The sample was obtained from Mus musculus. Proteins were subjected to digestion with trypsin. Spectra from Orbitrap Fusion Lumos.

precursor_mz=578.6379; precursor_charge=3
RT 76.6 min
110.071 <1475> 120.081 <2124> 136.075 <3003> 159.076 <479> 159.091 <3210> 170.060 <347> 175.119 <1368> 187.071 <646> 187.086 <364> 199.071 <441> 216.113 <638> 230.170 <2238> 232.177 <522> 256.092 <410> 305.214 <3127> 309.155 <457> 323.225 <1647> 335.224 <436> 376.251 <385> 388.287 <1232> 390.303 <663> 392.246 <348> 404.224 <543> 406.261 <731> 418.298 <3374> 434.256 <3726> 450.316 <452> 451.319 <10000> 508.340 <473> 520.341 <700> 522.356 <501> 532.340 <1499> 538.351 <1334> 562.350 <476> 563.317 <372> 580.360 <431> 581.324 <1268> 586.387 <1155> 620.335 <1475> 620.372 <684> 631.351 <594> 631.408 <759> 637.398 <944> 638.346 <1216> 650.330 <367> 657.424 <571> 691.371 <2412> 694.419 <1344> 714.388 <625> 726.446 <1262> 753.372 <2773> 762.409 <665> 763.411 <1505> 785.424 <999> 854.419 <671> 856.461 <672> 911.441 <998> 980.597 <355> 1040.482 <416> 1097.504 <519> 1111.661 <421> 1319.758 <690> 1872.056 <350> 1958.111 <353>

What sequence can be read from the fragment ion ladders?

The precursor at m/z 578.6379, charge 3+, has a neutral mass of 1732.892 Da.

y series | from C-terminus | start H2O + H+ (19.018):
y1 451.319: +432.301 = K(+304.21)
y2 637.398: +186.079 = W
y3 694.419: +57.021 = G
Final y -> MH+: 1039.48 = an unresolved gap

With a proton (1.007) as the starting point, the b ladder from the N-terminus reads:
b1 434.256: +433.249 = E with the terminal +304.21
b2 581.324: +147.068 = F
b3 638.346: +57.022 = G
b4 753.372: +115.026 = D
b5 854.419: +101.047 = T
b6 911.441: +57.022 = G
b7 1040.482: +129.041 = E
b8 1097.504: +57.022 = G
Last b ion to MH+ minus water: 618.38 = maybe K(+304.21) + W; order not shown

Spectrum assigned to (tmtpro)-EFGDTGEGWK(tmtpro) (calc. 1732.892 Da).

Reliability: 99%
Peak identities: F immonium (120.081), internal TG (159.076), W immonium (159.091), internal GE (187.071), whole tag (305.214), a1 (406.261), b1 (434.256), y1 (451.319), b2-H2O (563.317), b2 (581.324), b3-H2O (620.335), y2-NH3 (620.372), y2 (637.398), b3 (638.346), y3 (694.419), b4 (753.372), b5 (854.419), b6 (911.441), b7 (1040.482), b8 (1097.504)